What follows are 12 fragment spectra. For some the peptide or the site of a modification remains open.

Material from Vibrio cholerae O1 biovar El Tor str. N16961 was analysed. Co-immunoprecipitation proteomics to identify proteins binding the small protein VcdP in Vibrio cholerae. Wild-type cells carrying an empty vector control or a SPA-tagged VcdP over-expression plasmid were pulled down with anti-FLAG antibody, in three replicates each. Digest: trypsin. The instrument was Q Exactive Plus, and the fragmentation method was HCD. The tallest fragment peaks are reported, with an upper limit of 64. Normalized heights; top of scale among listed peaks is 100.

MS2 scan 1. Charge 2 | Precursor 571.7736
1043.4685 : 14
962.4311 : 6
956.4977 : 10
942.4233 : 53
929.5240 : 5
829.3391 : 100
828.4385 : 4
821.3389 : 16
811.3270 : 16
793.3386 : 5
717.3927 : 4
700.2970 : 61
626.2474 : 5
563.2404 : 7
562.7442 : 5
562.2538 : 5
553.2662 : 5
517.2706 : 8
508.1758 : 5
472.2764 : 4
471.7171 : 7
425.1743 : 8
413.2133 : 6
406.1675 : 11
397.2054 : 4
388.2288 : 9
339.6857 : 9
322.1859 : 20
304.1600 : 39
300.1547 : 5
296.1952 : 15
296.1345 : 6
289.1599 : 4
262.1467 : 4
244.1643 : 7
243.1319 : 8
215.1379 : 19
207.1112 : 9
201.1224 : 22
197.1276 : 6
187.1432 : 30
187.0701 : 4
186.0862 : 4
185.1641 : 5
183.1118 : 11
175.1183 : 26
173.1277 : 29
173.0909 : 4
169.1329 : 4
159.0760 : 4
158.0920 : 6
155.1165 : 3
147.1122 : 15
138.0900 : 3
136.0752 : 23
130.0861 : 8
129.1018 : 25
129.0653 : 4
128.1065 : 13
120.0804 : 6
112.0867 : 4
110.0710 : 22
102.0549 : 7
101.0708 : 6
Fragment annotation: 175.1183 -> y1; 304.1600 -> y2; 700.2970 -> y6; 829.3391 -> y7; 942.4233 -> y8; 471.7171 -> y8 2+; 1043.4685 -> y9; 201.1224 -> b2; 158.0920 -> y1-NH3; 626.2474 -> y5-NH3; 811.3270 -> y7-H2O; 406.1675 -> y7-H2O 2+; 183.1118 -> b2-H2O; 296.1952 -> b3-H2O; 173.1277 -> a2; 159.0760 -> internal EG-CO; 187.0701 -> internal EG; 187.1432 -> internal TI-CO; 197.1276 -> internal TI-H2O; 215.1379 -> internal TI; 243.1319 -> internal IE; 300.1547 -> internal IEG; 102.0549 -> immonium E; 110.0710 -> immonium H; 112.0867 -> immonium R-NH3
Call: VTIEGH[Oxidation]ADER
Estimated confidence: 70%
Neutral mass: 1141.533 Da

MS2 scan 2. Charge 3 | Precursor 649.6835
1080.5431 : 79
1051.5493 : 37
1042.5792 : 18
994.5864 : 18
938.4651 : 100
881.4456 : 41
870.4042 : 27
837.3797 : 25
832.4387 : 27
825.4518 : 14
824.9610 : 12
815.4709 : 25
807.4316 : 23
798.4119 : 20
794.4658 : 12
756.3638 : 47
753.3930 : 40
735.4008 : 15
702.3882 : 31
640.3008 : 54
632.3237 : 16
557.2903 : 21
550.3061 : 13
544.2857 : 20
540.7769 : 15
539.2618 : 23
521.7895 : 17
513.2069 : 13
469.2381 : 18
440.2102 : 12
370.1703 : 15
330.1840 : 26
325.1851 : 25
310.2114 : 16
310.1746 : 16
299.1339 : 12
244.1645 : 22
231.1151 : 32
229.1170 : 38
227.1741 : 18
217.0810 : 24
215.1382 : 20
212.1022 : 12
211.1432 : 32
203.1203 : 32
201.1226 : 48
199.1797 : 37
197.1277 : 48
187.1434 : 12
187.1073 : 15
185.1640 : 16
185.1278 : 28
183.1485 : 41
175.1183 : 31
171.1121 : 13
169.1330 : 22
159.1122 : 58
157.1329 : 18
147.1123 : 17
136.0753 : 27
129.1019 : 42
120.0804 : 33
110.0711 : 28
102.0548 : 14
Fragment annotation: 147.1123 -> y1; 244.1645 -> y2; 544.2857 -> y4; 756.3638 -> y6; 870.4042 -> y7; 1080.5431 -> y9; 540.7769 -> y9 2+; 229.1170 -> b2; 557.2903 -> b6; 129.1019 -> y1-H2O; 370.1703 -> y6-NH3 2+; 735.4008 -> b8-H2O; 201.1226 -> a2; 310.2114 -> internal LPV; 325.1851 -> internal PLN; 440.2102 -> internal LNPD; 513.2069 -> internal PDYH; 102.0548 -> immonium E; 110.0711 -> immonium H; 136.0753 -> immonium Y
Call: VEGTGLPVIPLNPDYHPK as its M+1 isotope
Estimated confidence: 90%
Theoretical neutral mass: 1945.0309 Da | Bonds covered: 8 of 17 | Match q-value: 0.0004 | Organism: Vibrio cholerae | Neutral mass: 1946.029 Da (M+1 peak)

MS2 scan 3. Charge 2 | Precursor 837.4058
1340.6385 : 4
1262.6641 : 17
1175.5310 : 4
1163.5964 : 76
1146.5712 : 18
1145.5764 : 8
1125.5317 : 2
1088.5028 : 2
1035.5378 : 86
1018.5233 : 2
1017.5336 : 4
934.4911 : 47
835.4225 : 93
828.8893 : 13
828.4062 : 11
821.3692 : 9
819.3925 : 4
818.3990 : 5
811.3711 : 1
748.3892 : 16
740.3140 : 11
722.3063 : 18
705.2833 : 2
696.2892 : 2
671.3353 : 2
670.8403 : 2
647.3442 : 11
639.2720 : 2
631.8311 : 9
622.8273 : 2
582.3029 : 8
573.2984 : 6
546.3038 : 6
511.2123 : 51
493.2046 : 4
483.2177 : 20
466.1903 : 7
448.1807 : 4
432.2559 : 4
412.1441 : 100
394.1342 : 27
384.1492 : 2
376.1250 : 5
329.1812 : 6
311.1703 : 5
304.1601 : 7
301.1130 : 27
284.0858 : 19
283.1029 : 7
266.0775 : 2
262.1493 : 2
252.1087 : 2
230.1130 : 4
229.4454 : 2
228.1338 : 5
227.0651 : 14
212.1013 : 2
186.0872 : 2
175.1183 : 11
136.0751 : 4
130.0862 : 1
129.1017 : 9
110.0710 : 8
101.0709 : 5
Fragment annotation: 175.1183 -> y1; 304.1601 -> y2; 432.2559 -> y3; 647.3442 -> y5; 748.3892 -> y6; 835.4225 -> y7; 934.4911 -> y8; 1035.5378 -> y9; 1163.5964 -> y10; 582.3029 -> y10 2+; 1262.6641 -> y11; 631.8311 -> y11 2+; 227.0651 -> b2; 284.0858 -> b3; 412.1441 -> b4; 511.2123 -> b5; 639.2720 -> b6; 740.3140 -> b7; 818.3990 -> y7-NH3; 1017.5336 -> y9-H2O; 1145.5764 -> y10-H2O; 1146.5712 -> y10-NH3; 573.2984 -> y10-H2O 2+; 622.8273 -> y11-H2O 2+; 266.0775 -> b3-H2O; 394.1342 -> b4-H2O; 493.2046 -> b5-H2O; 722.3063 -> b7-H2O; 821.3692 -> b8-H2O; 384.1492 -> a4; 483.2177 -> a5; 828.4062 -> p-H2O 2+; 828.8893 -> p-NH3 2+; 186.0872 -> internal GQ; 212.1013 -> internal QT-H2O; 228.1338 -> internal QV; 230.1130 -> internal QT; 283.1029 -> internal N[Ammonia-loss]GQ; 311.1703 -> internal VQT-H2O; 329.1812 -> internal VQT; 101.0709 -> immonium Q
Call: EN[Ammonia-loss]GQVQTVSTTNKER
Estimated confidence: 45%
Other candidates: ENGQ[Ammonia-loss]VQTVSTTNKER 25%
Neutral mass: 1672.797 Da

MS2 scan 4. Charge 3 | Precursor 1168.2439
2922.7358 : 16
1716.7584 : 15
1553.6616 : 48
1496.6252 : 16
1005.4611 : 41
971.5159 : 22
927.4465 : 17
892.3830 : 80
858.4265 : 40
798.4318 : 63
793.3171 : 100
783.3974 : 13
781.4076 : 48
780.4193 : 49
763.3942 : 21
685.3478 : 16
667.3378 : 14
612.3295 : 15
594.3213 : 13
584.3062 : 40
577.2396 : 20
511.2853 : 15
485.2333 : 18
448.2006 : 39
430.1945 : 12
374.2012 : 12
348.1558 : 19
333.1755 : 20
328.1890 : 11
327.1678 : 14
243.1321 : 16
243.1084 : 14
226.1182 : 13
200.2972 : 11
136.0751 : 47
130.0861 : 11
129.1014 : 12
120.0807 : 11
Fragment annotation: 333.1755 -> y3; 448.2006 -> y4; 577.2396 -> y5; 793.3171 -> y7; 892.3830 -> y8; 1005.4611 -> y9; 1716.7584 -> y15; 243.1321 -> b2; 485.2333 -> b4; 584.3062 -> b5; 685.3478 -> b6; 798.4318 -> b7; 129.1014 -> y1-H2O; 130.0861 -> y1-NH3; 430.1945 -> y4-H2O; 667.3378 -> b6-H2O; 780.4193 -> b7-H2O; 781.4076 -> b7-NH3; 226.1182 -> internal PQ; 243.1084 -> internal NQ; 511.2853 -> internal PQTAI; 612.3295 -> internal PQTAIT; 136.0751 -> immonium Y
Call: LENQVTLPQTAITYTLYGDNVYIVSEEN[Deamidated]GEK
Estimated confidence: 90%
Theoretical neutral mass: 3501.7039 Da | Bonds covered: 12 of 30 | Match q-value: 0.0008 | Organism: Vibrio cholerae | Neutral mass: 3501.710 Da

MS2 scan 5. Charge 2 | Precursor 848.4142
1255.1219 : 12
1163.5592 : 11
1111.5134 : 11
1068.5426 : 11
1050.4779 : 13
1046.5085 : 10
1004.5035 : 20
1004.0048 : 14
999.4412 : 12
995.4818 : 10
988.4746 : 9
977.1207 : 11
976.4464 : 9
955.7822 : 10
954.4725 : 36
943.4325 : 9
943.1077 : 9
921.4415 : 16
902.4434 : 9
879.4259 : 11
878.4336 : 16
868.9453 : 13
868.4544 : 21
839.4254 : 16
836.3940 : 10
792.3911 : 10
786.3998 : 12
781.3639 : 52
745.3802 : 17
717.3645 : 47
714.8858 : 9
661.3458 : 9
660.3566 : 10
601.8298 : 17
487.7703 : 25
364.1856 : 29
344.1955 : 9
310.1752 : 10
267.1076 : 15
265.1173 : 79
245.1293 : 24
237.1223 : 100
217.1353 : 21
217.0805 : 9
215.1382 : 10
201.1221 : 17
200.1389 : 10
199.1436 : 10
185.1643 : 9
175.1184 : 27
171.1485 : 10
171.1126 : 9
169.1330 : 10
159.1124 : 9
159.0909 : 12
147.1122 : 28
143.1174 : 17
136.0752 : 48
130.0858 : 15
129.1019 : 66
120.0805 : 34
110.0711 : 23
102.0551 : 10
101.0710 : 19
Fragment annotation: 147.1122 -> y1; 661.3458 -> y6; 792.3911 -> y7; 921.4415 -> y8; 1050.4779 -> y9; 1163.5592 -> y10; 245.1293 -> b2; 129.1019 -> y1-H2O; 130.0858 -> y1-NH3; 217.1353 -> a2; 101.0710 -> immonium Q; 102.0551 -> immonium E
Call: MLADTLEEMSQGEIK as its M+1 isotope
Estimated confidence: 45%
Other candidates: MLADTLEEMSQGELK as its M+1 isotope 45%
Neutral mass: 1694.814 Da (M+1 peak)

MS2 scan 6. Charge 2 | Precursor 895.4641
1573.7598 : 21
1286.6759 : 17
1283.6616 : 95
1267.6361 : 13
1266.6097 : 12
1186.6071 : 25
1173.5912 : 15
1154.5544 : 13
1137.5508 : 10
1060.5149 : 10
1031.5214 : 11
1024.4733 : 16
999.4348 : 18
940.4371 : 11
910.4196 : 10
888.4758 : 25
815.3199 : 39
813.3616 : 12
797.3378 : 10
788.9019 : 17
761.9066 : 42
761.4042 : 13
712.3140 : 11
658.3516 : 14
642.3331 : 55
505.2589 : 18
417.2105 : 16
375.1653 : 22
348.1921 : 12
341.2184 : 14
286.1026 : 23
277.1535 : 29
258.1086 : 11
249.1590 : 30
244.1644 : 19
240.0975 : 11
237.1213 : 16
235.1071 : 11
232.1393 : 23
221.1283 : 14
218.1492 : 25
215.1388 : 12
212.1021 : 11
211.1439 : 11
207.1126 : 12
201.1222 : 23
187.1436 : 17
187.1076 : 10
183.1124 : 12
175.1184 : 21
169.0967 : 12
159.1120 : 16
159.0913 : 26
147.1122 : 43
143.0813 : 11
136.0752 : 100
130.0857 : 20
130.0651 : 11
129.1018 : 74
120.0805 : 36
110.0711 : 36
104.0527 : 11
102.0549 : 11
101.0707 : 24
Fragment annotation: 147.1122 -> y1; 1186.6071 -> y10; 1283.6616 -> y11; 642.3331 -> y11 2+; 277.1535 -> b2; 348.1921 -> b3; 129.1018 -> y1-H2O; 130.0857 -> y1-NH3; 417.2105 -> b4-H2O; 249.1590 -> a2; 341.2184 -> internal LNI; 102.0549 -> immonium E; 136.0752 -> immonium Y; 159.0913 -> immonium W
Call: IYASAPPWEESALNIK as its M+1 isotope
Estimated confidence: 80%
Neutral mass: 1788.914 Da (M+1 peak)

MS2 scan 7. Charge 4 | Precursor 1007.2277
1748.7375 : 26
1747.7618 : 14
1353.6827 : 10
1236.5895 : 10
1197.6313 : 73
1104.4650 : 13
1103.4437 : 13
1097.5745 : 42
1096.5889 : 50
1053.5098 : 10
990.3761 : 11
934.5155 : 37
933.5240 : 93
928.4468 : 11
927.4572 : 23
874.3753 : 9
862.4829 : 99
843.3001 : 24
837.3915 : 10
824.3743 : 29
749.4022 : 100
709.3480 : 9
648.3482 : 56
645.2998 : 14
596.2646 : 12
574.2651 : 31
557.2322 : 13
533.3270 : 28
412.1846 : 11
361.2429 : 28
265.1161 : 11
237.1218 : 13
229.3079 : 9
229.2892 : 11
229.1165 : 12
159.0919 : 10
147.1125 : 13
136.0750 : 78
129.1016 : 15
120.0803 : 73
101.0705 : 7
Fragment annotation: 147.1125 -> y1; 361.2429 -> y3; 533.3270 -> y5; 648.3482 -> y6; 749.4022 -> y7; 862.4829 -> y8; 933.5240 -> y9; 1096.5889 -> y10; 1197.6313 -> y11; 574.2651 -> b5; 1747.7618 -> b17; 874.3753 -> b17 2+; 129.1016 -> y1-H2O; 1353.6827 -> y25-H2O 2+; 557.2322 -> b5-NH3; 229.1165 -> internal ID; 237.1218 -> internal YT-CO; 265.1161 -> internal YT; 412.1846 -> internal YTF; 101.0705 -> immonium Q; 120.0803 -> immonium F; 136.0750 -> immonium Y
Call: GKEMQPEGGASNDDFIAPSYTFIDTGVTYALTDTATIK as its M+1 isotope
Estimated confidence: 50%
Other candidates: GKEMQPEGGASN[Deamidated]DDFIAPSYTFIDTGVTYALTDTATIK 25%; GKEMQPEGGASNDDFIAPSYTFIDTGVTYALTDTATLK as its M+1 isotope 15%
Neutral mass: 4024.882 Da (M+1 peak)

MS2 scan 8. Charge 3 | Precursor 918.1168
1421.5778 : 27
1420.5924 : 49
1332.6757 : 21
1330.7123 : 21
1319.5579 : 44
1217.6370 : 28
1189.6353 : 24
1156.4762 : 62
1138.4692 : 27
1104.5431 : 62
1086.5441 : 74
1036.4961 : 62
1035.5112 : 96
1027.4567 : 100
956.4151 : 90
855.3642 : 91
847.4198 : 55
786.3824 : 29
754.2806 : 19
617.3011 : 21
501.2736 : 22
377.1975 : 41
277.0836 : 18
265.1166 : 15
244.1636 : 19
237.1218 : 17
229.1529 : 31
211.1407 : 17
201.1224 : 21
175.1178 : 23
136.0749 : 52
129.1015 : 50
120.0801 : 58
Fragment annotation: 377.1975 -> y3; 855.3642 -> y7; 956.4151 -> y8; 1027.4567 -> y9; 1156.4762 -> y10; 1319.5579 -> y11; 1420.5924 -> y12; 847.4198 -> b7; 1104.5431 -> b10; 1217.6370 -> b11; 1330.7123 -> b12; 129.1015 -> y1-H2O; 1138.4692 -> y10-H2O; 1086.5441 -> b10-H2O; 1189.6353 -> a11; 201.1224 -> internal SL; 237.1218 -> internal TY-CO; 265.1166 -> internal TY; 120.0801 -> immonium F; 136.0749 -> immonium Y
Call: FRELATEVASLLTYEATSDFETEK as its M+2 isotope
Estimated confidence: 90%
Theoretical neutral mass: 2749.3334 Da | Bonds covered: 10 of 23 | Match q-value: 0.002 | Organism: Vibrio cholerae | Neutral mass: 2751.329 Da (M+2 peak)

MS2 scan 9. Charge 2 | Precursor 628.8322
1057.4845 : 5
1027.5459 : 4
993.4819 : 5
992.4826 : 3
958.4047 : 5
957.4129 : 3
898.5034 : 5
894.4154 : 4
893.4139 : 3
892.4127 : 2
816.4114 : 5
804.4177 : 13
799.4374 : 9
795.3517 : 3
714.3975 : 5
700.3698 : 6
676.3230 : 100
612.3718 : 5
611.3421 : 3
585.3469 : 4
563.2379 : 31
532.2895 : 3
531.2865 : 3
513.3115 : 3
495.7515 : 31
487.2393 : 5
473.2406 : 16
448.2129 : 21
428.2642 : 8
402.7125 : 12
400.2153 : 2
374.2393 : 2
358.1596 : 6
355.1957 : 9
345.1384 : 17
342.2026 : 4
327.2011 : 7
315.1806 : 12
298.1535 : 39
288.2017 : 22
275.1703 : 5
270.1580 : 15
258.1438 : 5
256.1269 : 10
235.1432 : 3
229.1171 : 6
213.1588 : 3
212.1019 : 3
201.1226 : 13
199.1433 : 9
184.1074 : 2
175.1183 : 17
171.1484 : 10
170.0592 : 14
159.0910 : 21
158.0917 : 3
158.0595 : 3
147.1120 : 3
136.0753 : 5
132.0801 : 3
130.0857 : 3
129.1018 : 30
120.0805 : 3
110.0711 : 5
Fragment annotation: 175.1183 -> y1; 585.3469 -> y5; 700.3698 -> y6; 799.4374 -> y7; 898.5034 -> y8; 1027.5459 -> y9; 229.1171 -> b2; 358.1596 -> b3; 158.0917 -> y1-NH3; 201.1226 -> a2
Call: DIEVVDANPKR as its M+1 isotope
Estimated confidence: 85%
Theoretical neutral mass: 1254.6568 Da | Bonds covered: 6 of 10 | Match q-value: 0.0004 | Organism: Vibrio cholerae | Neutral mass: 1255.650 Da (M+1 peak)

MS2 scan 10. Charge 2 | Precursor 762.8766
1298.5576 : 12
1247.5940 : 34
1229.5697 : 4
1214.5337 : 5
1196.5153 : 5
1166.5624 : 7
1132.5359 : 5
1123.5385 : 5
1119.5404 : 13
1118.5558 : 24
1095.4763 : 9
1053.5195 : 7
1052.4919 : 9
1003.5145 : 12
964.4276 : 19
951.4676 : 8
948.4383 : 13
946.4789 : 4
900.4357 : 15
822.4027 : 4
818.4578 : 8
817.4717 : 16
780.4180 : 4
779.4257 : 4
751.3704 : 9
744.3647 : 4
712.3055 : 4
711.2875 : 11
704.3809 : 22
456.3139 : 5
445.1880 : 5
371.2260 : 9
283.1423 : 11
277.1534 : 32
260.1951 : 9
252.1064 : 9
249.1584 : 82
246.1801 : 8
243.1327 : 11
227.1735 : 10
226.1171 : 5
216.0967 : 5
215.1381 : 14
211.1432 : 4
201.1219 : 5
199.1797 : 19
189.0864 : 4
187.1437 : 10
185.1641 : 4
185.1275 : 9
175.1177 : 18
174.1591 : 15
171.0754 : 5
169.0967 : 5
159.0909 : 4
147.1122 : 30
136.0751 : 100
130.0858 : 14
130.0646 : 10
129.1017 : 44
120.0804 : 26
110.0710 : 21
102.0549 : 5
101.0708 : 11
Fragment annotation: 147.1122 -> y1; 260.1951 -> y2; 704.3809 -> y6; 817.4717 -> y7; 1003.5145 -> y9; 1118.5558 -> y10; 1247.5940 -> y11; 277.1534 -> b2; 129.1017 -> y1-H2O; 130.0858 -> y1-NH3; 371.2260 -> y3-H2O; 1229.5697 -> y11-H2O; 249.1584 -> a2; 201.1219 -> internal LS; 215.1381 -> internal LE-CO; 243.1327 -> internal LE; 445.1880 -> internal SEVE; 102.0549 -> immonium E; 136.0751 -> immonium Y
Call: YLEDGELSEVEIK as its M+1 isotope
Estimated confidence: 99%
Theoretical neutral mass: 1522.7403 Da | Bonds covered: 7 of 12 | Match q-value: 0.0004 | Organism: Vibrio cholerae | Neutral mass: 1523.739 Da (M+1 peak)

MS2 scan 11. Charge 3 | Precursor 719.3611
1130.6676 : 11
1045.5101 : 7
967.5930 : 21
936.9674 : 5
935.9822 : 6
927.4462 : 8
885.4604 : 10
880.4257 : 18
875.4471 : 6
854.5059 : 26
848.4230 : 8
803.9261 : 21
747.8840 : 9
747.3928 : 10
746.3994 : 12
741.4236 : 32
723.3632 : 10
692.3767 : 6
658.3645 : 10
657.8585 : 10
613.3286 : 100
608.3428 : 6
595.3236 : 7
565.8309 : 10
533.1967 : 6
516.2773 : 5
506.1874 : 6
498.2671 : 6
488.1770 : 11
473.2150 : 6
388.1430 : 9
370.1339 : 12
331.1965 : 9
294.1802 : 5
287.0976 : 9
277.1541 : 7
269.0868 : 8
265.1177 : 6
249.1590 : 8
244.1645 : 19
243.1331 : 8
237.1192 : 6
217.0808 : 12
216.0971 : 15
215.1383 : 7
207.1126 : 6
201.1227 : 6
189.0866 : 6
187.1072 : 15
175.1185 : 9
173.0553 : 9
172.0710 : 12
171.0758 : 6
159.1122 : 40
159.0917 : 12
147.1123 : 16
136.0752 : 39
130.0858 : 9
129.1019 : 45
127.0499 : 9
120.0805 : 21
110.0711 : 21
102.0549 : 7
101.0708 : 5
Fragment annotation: 147.1123 -> y1; 746.3994 -> y8; 875.4471 -> y9; 498.2671 -> b5; 927.4462 -> b9; 129.1019 -> y1-H2O; 130.0858 -> y1-NH3; 187.1072 -> y2-NH3; 935.9822 -> y19-H2O 2+; 102.0549 -> immonium E
Call: GPLVMEVNSSPGLEGIEAATGK
Estimated confidence: 60%
Neutral mass: 2155.061 Da

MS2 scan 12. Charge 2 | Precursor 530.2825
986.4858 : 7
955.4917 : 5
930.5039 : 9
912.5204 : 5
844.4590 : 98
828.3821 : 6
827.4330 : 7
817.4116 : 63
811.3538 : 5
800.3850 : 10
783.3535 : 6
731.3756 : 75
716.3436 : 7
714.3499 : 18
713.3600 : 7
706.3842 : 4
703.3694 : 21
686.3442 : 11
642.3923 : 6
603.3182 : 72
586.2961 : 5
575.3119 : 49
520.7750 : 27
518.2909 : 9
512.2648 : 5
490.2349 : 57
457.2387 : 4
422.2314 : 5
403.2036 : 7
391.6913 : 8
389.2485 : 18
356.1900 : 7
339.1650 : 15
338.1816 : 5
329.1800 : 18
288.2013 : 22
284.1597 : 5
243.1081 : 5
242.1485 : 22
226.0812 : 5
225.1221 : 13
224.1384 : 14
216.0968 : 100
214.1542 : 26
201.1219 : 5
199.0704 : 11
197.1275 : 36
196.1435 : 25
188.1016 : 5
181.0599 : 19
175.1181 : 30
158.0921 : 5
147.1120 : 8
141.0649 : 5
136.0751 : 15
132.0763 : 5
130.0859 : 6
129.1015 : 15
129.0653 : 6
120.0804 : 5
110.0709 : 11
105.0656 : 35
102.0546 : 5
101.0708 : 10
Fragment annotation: 175.1181 -> y1; 288.2013 -> y2; 389.2485 -> y3; 518.2909 -> y4; 575.3119 -> y5; 703.3694 -> y6; 817.4116 -> y7; 930.5039 -> y8; 242.1485 -> b2; 356.1900 -> b3; 158.0921 -> y1-NH3; 686.3442 -> y6-NH3; 800.3850 -> y7-NH3; 457.2387 -> y8-NH3 2+; 224.1384 -> b2-H2O; 225.1221 -> b2-NH3; 338.1816 -> b3-H2O; 339.1650 -> b3-NH3; 101.0708 -> a1; 214.1542 -> a2; 520.7750 -> p-H2O 2+; 102.0546 -> immonium E
Call: QLNQGETLR as its M+1 isotope
Estimated confidence: 99%
Theoretical neutral mass: 1057.5516 Da | Bonds covered: 8 of 8 | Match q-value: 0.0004 | Organism: Vibrio cholerae | Neutral mass: 1058.550 Da (M+1 peak)